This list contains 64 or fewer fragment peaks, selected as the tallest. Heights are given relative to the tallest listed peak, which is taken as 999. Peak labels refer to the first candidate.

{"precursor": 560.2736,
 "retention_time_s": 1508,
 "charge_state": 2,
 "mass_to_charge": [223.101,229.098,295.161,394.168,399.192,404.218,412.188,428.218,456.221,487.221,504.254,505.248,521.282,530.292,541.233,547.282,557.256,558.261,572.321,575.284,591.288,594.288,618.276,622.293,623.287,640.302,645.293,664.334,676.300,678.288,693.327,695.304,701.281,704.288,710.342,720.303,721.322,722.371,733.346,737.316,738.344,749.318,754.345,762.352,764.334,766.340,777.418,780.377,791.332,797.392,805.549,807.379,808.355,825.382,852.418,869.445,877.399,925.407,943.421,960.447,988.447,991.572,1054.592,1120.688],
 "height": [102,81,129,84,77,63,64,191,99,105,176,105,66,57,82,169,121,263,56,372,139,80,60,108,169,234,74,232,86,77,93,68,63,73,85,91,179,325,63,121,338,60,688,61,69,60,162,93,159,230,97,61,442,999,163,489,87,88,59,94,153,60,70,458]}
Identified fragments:
- y2, 295.161
- y5, 594.288
- y6, 722.371
- y7, 869.445
- b5, 640.302
- b6, 754.345
- b7, 825.382
- b8, 988.447
- y7-17, 852.418
- b5-18, 622.293
- b5-17, 623.287
- b6-17, 737.316
- b7-18, 807.379
- b7-17, 808.355
- a2, 223.101
- a7, 797.392
- a8, 960.447
- KNNA internal, 428.218
- FKNN internal, 504.254
Call: SYFKNNAYL
Certainty: 99%
Modifications: none | Monoisotopic mass: 1118.5397 Da | Share of listed intensity explained: 49% | Bonds covered: 7 of 8 | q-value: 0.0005 | Protein match: Aspartate--tRNA ligase, cytoplasmic (DARS1, P14868)

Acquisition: Derived from Homo sapiens. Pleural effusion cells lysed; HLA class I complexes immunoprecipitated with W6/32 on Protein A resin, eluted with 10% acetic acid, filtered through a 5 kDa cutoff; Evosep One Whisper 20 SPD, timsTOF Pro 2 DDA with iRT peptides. Experimental condition: material: pleural effusion cells; clinical group: epithelioid malignant pleural mesothelioma; extract: HLA class I peptides (W6/32 immunoprecipitation). No protease step here; the peptides were measured undigested. Acquisition was done on Bruker Daltonics timsTOF series.